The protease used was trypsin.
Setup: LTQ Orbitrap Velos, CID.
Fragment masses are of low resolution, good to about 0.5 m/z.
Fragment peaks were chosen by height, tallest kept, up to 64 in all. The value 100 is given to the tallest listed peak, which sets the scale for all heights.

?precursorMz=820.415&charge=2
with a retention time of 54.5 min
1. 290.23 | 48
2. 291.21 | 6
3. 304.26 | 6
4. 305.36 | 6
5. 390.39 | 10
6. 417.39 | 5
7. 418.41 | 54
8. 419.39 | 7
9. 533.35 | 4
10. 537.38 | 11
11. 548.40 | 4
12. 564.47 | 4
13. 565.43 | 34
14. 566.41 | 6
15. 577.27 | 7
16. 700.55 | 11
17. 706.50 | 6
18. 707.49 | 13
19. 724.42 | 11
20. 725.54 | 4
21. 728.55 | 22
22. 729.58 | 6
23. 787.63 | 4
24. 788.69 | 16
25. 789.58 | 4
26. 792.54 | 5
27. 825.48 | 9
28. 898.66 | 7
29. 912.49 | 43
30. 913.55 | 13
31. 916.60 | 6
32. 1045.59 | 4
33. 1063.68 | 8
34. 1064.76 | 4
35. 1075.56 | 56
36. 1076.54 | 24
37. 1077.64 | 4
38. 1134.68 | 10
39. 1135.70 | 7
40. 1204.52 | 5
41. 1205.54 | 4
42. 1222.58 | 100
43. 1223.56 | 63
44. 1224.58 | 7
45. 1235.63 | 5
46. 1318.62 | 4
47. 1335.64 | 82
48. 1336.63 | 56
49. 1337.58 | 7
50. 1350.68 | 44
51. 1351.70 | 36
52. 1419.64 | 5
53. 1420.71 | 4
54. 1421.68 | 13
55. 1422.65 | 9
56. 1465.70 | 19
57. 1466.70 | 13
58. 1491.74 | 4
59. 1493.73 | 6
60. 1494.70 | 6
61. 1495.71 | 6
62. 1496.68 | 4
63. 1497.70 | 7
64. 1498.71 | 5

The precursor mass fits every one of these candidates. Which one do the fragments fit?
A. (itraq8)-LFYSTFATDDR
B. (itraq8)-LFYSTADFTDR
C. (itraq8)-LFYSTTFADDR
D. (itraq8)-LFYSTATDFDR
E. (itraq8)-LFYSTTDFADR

The answer is A, (itraq8)-LFYSTFATDDR. Matched b and y ion counts: 16 for A, 12 for B, 13 for C, 12 for D and 12 for E.

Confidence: 99%
Explained peaks: 1222.58 (y10); 1223.56 (y10 13C); 1075.56 (y9); 418.41 (b1); 290.23 (y2); 1350.68 (b9); 912.49 (y8); 1351.70 (b9 13C); 565.43 (b2); 1076.54 (y9 13C); 728.55 (b3); 1465.70 (b10); 913.55 (y8 13C); 1466.70 (b10 13C); 537.38 (a2); 724.42 (y6); 700.55 (a3); 1134.68 (b7); 390.39 (a1); 825.48 (y7); 1063.68 (b6); 577.27 (y5); 898.66 (b5-H2O); 419.39 (b1 13C); 1135.70 (b7 13C); 566.41 (b2 13C); 916.60 (b5); 706.50 (y6-H2O); 729.58 (b3 13C); 1235.63 (b8); 1204.52 (y10-H2O); 1045.59 (b6-H2O); 1064.76 (b6 13C); 787.63 (a4); 548.40 (b2-NH3); 725.54 (y6 13C)